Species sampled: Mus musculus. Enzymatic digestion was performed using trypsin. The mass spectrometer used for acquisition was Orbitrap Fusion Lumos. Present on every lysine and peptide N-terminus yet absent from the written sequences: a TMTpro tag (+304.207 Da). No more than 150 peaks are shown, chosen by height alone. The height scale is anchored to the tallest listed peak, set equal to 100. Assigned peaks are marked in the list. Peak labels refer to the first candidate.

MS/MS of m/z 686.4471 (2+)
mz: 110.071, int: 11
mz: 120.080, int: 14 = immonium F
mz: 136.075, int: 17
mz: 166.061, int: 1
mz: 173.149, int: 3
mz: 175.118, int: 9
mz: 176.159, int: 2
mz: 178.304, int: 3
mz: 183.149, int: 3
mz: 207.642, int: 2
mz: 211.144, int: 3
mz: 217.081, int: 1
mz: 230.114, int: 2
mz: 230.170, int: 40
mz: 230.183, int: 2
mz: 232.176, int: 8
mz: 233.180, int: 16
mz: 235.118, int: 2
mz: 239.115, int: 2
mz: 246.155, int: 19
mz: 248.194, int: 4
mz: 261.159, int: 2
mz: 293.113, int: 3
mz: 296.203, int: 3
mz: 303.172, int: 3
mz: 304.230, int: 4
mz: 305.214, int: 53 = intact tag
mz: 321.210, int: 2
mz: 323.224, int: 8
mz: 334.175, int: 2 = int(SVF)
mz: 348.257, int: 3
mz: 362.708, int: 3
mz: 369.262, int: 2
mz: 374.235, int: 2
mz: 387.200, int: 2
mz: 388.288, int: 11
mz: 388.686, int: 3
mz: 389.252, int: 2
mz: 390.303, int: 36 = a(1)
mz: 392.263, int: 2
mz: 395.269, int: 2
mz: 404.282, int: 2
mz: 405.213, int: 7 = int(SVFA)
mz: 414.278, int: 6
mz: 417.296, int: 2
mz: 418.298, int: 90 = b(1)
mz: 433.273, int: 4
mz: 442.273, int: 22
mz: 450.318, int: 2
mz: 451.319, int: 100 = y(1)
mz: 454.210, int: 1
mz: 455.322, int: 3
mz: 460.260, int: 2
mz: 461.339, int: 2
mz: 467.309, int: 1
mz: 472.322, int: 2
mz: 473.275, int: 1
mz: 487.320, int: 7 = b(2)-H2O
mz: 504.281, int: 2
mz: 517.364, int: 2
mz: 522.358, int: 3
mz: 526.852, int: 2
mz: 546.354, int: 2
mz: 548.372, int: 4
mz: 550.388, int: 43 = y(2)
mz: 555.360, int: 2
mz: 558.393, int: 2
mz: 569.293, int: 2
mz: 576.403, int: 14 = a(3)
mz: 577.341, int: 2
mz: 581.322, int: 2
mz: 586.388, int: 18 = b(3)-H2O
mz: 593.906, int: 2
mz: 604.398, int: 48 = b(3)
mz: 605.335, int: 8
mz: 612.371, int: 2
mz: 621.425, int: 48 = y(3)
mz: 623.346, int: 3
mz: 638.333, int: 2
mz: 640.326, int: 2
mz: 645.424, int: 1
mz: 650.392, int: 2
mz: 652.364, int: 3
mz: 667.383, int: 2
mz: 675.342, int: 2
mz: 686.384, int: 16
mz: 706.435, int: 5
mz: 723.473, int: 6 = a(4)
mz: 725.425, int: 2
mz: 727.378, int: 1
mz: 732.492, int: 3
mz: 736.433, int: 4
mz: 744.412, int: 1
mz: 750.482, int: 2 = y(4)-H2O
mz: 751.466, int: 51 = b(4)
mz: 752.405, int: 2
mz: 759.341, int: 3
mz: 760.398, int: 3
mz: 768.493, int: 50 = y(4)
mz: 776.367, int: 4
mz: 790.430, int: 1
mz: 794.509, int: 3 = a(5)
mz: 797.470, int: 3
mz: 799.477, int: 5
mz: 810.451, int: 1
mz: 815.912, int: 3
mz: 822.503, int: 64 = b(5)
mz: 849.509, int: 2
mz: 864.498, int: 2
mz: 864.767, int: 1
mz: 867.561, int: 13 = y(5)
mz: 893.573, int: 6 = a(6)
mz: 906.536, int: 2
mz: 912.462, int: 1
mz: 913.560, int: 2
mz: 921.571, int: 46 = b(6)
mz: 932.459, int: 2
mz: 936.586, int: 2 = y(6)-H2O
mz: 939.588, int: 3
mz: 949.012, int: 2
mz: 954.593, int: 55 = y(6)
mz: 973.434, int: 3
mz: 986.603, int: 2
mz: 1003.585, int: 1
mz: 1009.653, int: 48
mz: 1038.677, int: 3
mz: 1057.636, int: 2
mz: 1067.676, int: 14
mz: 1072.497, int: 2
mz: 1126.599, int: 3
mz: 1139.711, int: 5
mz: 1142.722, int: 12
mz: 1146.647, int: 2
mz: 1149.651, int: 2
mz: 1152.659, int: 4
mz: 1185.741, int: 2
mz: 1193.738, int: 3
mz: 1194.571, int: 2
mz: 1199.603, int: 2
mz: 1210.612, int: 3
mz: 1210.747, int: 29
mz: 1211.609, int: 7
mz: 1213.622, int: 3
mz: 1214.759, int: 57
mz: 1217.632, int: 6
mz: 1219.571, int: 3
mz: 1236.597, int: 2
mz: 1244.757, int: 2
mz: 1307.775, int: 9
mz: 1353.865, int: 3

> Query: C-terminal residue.
Lysine, i.e. K.

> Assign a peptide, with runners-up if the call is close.
ISVFAVK
ID confidence: 0.99